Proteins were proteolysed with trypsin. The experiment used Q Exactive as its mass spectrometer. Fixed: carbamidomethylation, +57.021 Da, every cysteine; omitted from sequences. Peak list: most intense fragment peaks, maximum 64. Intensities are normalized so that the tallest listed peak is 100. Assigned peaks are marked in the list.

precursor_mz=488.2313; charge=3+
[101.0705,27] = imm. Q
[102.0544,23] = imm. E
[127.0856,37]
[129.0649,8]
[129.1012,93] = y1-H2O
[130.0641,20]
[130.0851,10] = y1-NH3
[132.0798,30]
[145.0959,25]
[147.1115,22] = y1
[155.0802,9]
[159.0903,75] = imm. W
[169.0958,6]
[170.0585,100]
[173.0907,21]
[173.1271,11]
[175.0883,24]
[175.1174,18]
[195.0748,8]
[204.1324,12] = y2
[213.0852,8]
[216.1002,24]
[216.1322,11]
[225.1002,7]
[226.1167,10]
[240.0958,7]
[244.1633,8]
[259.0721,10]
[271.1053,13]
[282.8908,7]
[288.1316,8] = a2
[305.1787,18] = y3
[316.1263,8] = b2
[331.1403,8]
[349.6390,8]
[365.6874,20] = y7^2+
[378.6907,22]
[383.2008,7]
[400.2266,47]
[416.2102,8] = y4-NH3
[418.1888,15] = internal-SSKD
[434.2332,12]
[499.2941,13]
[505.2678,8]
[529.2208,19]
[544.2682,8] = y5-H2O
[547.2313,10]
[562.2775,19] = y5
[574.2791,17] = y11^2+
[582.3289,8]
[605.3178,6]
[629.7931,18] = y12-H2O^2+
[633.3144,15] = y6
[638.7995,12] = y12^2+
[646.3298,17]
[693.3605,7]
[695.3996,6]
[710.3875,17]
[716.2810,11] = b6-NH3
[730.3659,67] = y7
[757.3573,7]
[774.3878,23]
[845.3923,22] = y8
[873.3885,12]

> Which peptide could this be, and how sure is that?
WESSKDPAEQTGK
Probability: 99%
Runners-up: none close
Probable second peptide in the scan: AMQM(ox)VPQR, charge 2, m/z 488.74; its peaks: 175.1174 y1; 331.1403 b3; 400.2266 y3; 499.2941 y4; 646.3298 y5; 774.3878 y6